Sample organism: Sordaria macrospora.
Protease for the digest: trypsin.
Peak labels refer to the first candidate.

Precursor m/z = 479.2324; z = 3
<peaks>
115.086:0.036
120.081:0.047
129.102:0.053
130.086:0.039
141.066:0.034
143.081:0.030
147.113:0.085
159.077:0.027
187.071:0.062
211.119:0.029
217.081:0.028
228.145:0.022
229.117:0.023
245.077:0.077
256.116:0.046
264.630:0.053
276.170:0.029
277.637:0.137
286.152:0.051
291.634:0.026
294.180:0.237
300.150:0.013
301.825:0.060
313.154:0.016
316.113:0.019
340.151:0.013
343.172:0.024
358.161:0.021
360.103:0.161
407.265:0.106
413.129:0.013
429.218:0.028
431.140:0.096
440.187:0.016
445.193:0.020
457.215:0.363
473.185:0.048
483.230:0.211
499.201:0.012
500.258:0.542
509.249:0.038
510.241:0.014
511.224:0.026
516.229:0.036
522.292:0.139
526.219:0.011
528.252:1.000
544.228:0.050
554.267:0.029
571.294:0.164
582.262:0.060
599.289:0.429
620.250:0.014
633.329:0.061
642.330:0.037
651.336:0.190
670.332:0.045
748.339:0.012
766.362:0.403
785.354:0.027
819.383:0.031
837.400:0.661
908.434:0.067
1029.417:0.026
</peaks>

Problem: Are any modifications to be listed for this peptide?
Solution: No, there is none to report.

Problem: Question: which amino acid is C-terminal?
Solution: Lysine, symbol K.

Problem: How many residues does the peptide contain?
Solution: Peptide length = 13 residues.

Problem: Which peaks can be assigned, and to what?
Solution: y1 +K 147.113; y2 +F 294.180; y3 +L 407.265; y4 +D 522.292; y5 +E 651.336; y6 +D 766.362; y7 +A 837.400; y8 +A 908.434; b2 +AR 228.145; b3 +D 343.172; b4 +N 457.215; b5 +A 528.252; b5++ 264.630; b6 +A 599.289; b6++ 300.150; b7 +A 670.332; b8 +D 785.354; b10 +ED 1029.417; y1-H2O 129.102; y1-NH3 130.086; y2-H2O 276.170; y5-H2O 633.329; y7-H2O 819.383; b2-NH3 211.119; b4-NH3 440.187; b5-H2O 510.241; b5-NH3 511.224; b5-NH3++ 256.116; b6-NH3 582.262; b6-NH3++ 291.634; a4 429.218; a5 500.258; a6 571.294; a7 642.330; internal AA-CO 115.086; internal AA 143.081; internal AD-CO 159.077; internal AD 187.071; internal DE-CO 217.081; internal DL 229.117; internal DE 245.077; internal ADE 316.113; internal EDL-H2O 340.151; internal EDL 358.161; internal DED 360.103; internal ADED 431.140; internal DEDL 473.185; immonium F 120.081

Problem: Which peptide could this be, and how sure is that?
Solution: ARDNAAADEDLFK (near certain, 99%)

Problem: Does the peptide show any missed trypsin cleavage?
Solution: The peptide has 1, after R2.

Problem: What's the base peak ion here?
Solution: The peak at m/z 528.252 is the ion b5, which here means the first 5 residues (ARDNA), charge 1+.

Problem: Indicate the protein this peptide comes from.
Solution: Major royal jelly protein (SMACR_08521, A0A8S8ZCS8), residues 335 to 347.